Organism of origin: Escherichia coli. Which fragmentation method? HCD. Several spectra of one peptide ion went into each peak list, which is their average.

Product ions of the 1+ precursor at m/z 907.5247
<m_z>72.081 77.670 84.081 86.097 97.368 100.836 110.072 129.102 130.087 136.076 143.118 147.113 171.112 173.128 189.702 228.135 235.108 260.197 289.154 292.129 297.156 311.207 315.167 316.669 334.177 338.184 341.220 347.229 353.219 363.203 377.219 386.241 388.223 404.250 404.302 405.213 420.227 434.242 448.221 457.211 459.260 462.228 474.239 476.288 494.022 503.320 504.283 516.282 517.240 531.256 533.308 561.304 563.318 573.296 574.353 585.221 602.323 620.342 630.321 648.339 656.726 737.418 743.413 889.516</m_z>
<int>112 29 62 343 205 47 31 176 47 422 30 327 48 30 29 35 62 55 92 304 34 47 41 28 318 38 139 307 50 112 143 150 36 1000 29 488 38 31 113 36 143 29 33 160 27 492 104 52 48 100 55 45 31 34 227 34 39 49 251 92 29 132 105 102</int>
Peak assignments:
- 72.081: imm(V)
- 84.081: imm(K-NH3)
- 86.097: imm(L/I)
- 129.102: y1-H2O
- 136.076: imm(Y)
- 143.118: a2
- 147.113: y1
- 171.112: b2
- 228.135: int. AVG
- 235.108: int. YA
- 260.197: y2
- 292.129: int. GYA
- 315.167: int. AVGS
- 334.177: b3
- 347.229: y3
- 377.219: a4
- 386.241: y4-H2O
- 404.250: y4
- 405.213: b4
- 476.288: a5
- 503.320: y5
- 504.283: b5
- 533.308: a6
- 561.304: b6
- 574.353: y6
- 620.342: a7
- 630.321: b7-H2O
- 648.339: b7
- 737.418: y7
- 743.413: b8-H2O
- 889.516: precursor-H2O
Best match: IGYAVGSIK
Probability: 99%
Theoretical neutral mass: 906.5175 Da
Intensity explained: 77%
Bonds covered: 7 of 8
Protein match: Beta-1,6-galactofuranosyltransferase WbbI (wbbI, P37749)
Organism: Escherichia coli